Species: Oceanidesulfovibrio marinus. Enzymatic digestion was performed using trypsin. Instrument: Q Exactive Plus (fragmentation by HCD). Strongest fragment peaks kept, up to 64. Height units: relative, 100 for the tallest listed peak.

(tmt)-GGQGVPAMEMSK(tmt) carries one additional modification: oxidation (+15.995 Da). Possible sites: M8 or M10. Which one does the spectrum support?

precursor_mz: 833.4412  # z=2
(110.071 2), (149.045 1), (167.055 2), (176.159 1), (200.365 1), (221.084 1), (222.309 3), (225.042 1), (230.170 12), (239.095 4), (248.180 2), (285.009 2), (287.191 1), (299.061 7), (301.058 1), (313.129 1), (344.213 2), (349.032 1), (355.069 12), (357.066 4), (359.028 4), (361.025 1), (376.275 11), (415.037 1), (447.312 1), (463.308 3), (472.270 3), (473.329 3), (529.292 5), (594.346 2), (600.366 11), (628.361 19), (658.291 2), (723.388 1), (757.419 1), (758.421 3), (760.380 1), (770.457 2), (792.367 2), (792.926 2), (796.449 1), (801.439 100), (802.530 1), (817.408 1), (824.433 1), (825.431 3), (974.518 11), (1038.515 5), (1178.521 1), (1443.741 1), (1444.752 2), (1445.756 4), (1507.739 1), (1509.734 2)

The modification sits at M8, so the peptide is (tmt)-GGQGVPAM(ox)EMSK(tmt). Evidence: y3 at 594.346 and y4 at 723.388. Fits M8. Does not fit M10.

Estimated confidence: 0.99
Peak identities: 801.439 (p-CH4SO(2+)); 628.361 (b5); 230.170 (whole tag); 974.518 (y7-CH4SO); 376.275 (y1); 600.366 (a5); 1038.515 (y7); 529.292 (b4); 463.308 (y2); 472.270 (b3); 594.346 (y3); 344.213 (b2); 824.433 (p-H2O(2+)); 287.191 (b1); 796.449 (b7); 723.388 (y4)